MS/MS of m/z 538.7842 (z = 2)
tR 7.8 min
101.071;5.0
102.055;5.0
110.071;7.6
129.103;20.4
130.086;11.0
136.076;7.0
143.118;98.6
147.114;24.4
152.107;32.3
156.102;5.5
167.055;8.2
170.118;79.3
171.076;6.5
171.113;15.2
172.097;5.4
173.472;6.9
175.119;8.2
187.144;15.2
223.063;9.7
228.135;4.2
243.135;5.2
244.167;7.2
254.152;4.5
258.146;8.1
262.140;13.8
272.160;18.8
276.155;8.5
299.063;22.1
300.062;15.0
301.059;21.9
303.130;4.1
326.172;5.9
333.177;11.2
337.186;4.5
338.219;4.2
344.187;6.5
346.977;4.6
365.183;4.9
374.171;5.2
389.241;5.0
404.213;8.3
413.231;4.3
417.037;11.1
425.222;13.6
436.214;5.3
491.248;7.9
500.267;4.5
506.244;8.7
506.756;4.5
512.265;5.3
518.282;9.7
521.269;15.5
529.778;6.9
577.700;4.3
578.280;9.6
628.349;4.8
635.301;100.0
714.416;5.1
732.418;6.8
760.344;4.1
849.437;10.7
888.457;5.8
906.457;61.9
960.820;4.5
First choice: GIGK[hydroxyisobutyryl]GSSAADK (very likely)
PTMs: hydroxyisobutyrylation on K4
Precursor mass error: +2.7 ppm
Backbone bonds with an ion: 9 of 10
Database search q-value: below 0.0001
Source protein: Peroxisomal multifunctional enzyme type 2 (Hsd17b4, P51660)
Position in protein: 47-57
Species: Mus musculus
Order not shown by the fragments: G1-I2
Ions assigned:
y7: 635.301
a2: 143.118
y9: 906.457
y1: 147.114
y1-H2O: 129.103
internal GK[hydroxyisobutyryl]: 272.160
b2: 171.113
y2: 262.140
y8^2: 425.222
y3: 333.177
y1-NH3: 130.086
y8: 849.437
y6: 578.280
y4: 404.213
y5: 491.248
internal GK[hydroxyisobutyryl]-CO: 244.167
p-H2O^2: 529.778
y9-H2O: 888.457
b3: 228.135
internal GSSA: 303.130

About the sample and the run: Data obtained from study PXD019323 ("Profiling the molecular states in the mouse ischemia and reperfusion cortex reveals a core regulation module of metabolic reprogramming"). The analysed material came from Mus musculus. Protease for the digest: trypsin. Spectra from Q Exactive Plus, fragmentation method HCD.